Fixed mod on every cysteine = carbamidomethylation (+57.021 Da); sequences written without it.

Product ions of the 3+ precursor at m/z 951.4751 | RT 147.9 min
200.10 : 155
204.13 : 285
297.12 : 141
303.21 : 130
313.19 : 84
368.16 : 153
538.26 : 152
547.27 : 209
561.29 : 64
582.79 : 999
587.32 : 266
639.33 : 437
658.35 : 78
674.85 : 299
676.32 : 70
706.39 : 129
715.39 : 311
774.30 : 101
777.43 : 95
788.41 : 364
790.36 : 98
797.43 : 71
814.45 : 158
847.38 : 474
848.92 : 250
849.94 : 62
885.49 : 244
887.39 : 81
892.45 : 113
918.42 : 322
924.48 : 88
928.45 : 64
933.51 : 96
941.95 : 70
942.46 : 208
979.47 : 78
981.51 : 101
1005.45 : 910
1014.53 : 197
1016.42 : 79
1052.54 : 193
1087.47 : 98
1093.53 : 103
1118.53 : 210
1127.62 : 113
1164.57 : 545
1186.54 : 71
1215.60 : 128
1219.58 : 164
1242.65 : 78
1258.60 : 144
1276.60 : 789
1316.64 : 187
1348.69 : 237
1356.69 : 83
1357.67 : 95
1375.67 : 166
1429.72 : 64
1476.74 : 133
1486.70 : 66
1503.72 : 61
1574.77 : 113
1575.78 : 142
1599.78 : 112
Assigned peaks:
- 979.47: y9
- 1164.57: y11
- 582.79: y11++
- 639.33: y12++
- 1348.69: y13
- 674.85: y13++
- 1476.74: y14
- 942.46: b9
- 1575.78: b15
- 313.19: QAL internal
Peptide: MVSPGLDLELSFSQALQGFGLSEQ[Deamidated]AAR (0.30) or something unlisted (0.70)
Precursor neutral mass: 2851.403 Da

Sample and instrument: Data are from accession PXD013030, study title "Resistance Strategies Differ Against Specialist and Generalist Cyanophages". Sample details: organism: Synechococcus; treatment: cyanophage infection. The proteins were cleaved with trypsin. Fragmentation was carried out by HCD, with Q Exactive as the instrument.